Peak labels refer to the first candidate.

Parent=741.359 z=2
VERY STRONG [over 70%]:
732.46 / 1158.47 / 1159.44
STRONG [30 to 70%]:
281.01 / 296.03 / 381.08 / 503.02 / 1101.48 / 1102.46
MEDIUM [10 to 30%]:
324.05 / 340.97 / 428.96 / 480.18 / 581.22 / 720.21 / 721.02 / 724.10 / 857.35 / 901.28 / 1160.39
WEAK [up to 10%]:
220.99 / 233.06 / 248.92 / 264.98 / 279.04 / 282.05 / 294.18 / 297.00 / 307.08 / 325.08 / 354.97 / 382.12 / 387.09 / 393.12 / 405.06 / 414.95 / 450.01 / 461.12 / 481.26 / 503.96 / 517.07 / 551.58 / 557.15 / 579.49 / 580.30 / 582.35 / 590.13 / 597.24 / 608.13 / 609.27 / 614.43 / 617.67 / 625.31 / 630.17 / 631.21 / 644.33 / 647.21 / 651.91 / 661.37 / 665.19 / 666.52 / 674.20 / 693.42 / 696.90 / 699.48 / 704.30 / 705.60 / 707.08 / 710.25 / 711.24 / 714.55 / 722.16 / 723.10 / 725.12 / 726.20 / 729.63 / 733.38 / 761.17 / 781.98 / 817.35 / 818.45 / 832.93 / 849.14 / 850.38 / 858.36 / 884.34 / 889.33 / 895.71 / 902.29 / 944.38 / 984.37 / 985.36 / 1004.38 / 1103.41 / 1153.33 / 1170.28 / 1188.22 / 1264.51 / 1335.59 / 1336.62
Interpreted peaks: y2 +FK (294.18) | y3 +V (393.12) | y4 +S (480.18) | y5 +T (581.22) | y7 +LY (857.35) | y7^2 (428.96) | y8 +F (1004.38) | y8^2 (503.02) | y9 +P (1101.48) | y10 +G (1158.47) | b2 +C[+57.0215]Y (324.05) | b3 +G (381.08) | b7 (901.28) | b11 (1335.59) | b6-H2O (720.21) | b8-H2O (984.37) | a2 (296.03) | a4 (450.01) | a5 (597.24) | a6 (710.25) | p-H2O^2 (732.46) | b3 iso1 (382.12) | y4 iso1 (481.26) | y5 iso1 (582.35) | y7 iso1 (858.36) | b7 iso1 (902.29) | y9 iso1 (1102.46) | y10 iso1 (1159.44) | b11 iso1 (1336.62)
Putative IDs:
1. C[+57.0215]YGPFLYTSVFK | 99%
Modified residues: carbamidomethylation on C1; Monoisotopic mass: 1480.7061 Da; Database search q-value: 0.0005

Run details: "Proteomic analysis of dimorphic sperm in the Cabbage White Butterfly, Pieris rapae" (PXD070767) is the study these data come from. Sampled organism(s): Pieris rapae rapae. The sample: health: wild-caught adult male. The peptides result from digestion with trypsin. For these measurements the instrument was Orbitrap Fusion Lumos and fragmentation was done by CID. Fragment m/z values are accurate only to about 0.5.